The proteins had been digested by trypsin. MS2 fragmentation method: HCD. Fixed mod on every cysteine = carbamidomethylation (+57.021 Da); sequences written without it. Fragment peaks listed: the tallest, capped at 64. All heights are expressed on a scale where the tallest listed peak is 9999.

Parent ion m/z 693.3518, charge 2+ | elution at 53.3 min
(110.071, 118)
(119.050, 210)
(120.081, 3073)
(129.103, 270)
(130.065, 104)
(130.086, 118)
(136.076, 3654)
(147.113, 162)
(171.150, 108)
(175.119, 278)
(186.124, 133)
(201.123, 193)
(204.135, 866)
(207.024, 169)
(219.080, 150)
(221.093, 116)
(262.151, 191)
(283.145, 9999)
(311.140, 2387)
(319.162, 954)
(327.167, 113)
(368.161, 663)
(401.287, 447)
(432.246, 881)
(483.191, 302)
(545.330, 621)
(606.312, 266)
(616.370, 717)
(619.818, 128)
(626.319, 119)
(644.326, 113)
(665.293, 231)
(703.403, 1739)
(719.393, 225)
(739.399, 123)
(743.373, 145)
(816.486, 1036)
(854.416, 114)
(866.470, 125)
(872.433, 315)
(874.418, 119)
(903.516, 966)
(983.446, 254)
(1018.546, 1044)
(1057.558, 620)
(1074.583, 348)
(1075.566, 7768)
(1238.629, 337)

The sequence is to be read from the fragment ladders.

A precursor at m/z 693.3518 with charge 2+ means a neutral mass of 1384.689 Da.

y ladder as read from the C-terminus, with water plus a proton (19.018) as the base:
y1 147.113: +128.095 = K
y2 204.135: +57.022 = G
y3 319.162: +115.027 = D
y4 432.246: +113.084 = L/I
y5 545.330: +113.084 = L/I
y6 616.370: +71.040 = A
y7 703.403: +87.033 = S
y8 816.486: +113.083 = L/I
y9 903.516: +87.030 = S
y10 1018.546: +115.030 = a mass that would fit D
y11 1075.566: +57.020 = G
y12 1238.629: +163.063 = Y
Step from the final y ion to the whole peptide (MH+): 147.07 = F

Beginning at a proton (1.007), read the b ions from the N-terminus:
b2 311.140: +310.133 = a gap that may be F + Y (this step gives no order)
b3 368.161: +57.021 = G
b4 483.191: +115.030 = a mass that would fit D

What the steps support is FYG{115.030}SLSALLDGK; they leave the rest open. Read L as L or I.

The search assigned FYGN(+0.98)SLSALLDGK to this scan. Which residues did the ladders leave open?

N(+0.98) accounts for the 115.030 gap (calc. 115.027).
Whole peptide: calculated 1384.687 Da, measured 1384.689.

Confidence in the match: 0.99
Peak assignments: {"a2": 283.145, "y11": 1075.566, "Imm-Y": 136.076, "Imm-F": 120.081, "b2": 311.140, "y7": 703.403, "y10": 1018.546, "y8": 816.486, "y9": 903.516, "y3": 319.162, "y4": 432.246, "y2": 204.135, "y6": 616.370, "b3": 368.161, "y5": 545.330, "y11-H2O": 1057.558, "y12": 1238.629, "b4": 483.191, "y1-H2O": 129.103, "b6-H2O": 665.293, "internal SL": 201.123, "y1": 147.113, "y2-H2O": 186.124, "y12(2+)": 619.818, "y1-NH3": 130.086, "internal YG": 221.093}